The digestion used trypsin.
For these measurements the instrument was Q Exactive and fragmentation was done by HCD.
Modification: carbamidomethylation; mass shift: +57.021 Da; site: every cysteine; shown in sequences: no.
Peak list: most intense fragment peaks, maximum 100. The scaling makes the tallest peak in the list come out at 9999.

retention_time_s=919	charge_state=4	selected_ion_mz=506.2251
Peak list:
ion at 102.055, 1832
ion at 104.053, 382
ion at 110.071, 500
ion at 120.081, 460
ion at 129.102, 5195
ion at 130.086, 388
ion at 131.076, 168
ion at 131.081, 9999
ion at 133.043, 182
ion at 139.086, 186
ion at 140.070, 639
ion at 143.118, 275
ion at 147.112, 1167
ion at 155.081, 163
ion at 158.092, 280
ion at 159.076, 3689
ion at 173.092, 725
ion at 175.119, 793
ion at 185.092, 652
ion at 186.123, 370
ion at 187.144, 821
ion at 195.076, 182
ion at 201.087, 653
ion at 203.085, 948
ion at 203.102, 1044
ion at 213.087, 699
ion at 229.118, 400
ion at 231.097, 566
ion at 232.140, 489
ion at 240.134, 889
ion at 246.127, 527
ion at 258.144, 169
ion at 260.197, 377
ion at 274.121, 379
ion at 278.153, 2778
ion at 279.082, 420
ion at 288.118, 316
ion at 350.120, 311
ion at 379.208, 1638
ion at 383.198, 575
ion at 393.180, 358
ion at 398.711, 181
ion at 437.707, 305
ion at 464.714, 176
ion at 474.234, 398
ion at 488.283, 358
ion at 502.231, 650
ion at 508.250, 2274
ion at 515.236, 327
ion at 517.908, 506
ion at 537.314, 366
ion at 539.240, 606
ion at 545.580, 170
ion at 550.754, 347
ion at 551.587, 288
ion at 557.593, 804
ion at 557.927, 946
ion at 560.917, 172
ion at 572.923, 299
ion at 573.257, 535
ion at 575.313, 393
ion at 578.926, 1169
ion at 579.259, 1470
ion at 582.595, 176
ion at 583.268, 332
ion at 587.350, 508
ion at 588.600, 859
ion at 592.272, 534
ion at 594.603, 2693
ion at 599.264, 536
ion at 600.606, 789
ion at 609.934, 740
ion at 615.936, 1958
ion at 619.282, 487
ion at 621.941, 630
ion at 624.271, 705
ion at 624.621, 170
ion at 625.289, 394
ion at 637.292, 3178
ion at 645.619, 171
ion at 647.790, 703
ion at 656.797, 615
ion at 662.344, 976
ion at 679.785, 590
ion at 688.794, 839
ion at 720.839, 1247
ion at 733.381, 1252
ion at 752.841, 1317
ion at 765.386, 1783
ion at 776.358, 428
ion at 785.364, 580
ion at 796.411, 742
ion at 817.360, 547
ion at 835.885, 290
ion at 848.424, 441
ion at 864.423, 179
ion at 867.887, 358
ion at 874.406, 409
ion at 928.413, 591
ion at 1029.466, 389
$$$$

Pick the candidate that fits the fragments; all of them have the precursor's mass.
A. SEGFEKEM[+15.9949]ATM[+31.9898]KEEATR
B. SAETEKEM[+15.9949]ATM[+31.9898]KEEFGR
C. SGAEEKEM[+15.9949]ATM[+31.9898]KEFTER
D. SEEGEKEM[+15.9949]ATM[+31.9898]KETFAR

B, SAETEKEM[+15.9949]ATM[+31.9898]KEEFGR.

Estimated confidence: 0.90
Labelled peaks: 175.119 y1 | 232.140 y2 | 379.208 y3 | 508.250 y4 | 637.292 y5 | 765.386 y6 | 383.198 y6 2+ | 928.413 y7 | 464.714 y7 2+ | 1029.466 y8 | 515.236 y8 2+ | 550.754 y9 2+ | 624.271 y10 2+ | 688.794 y11 2+ | 752.841 y12 2+ | 502.231 y12 3+ | 817.360 y13 2+ | 867.887 y14 2+ | 578.926 y14 3+ | 621.941 y15 3+ | 645.619 y16 3+ | 159.076 b2 | 288.118 b3 | 158.092 y1-NH3 | 619.282 y5-H2O | 592.272 y10-CH4SO 2+ | 656.797 y11-CH4SO 2+ | 679.785 y11-H2O 2+ | 720.839 y12-CH4SO 2+ | 785.364 y13-CH4SO 2+ | 835.885 y14-CH4SO 2+ | 131.081 a2 | 155.081 internal AT-H2O | 173.092 internal AT | 201.087 internal AE | 203.102 internal ET-CO | 213.087 internal ET-H2O | 231.097 internal ET | 240.134 internal EK-H2O | 258.144 internal EK | 393.180 internal TM[+31.9898]K | 102.055 E immonium | 104.053 M immonium | 120.081 F immonium | 579.259 y14 3+ isotope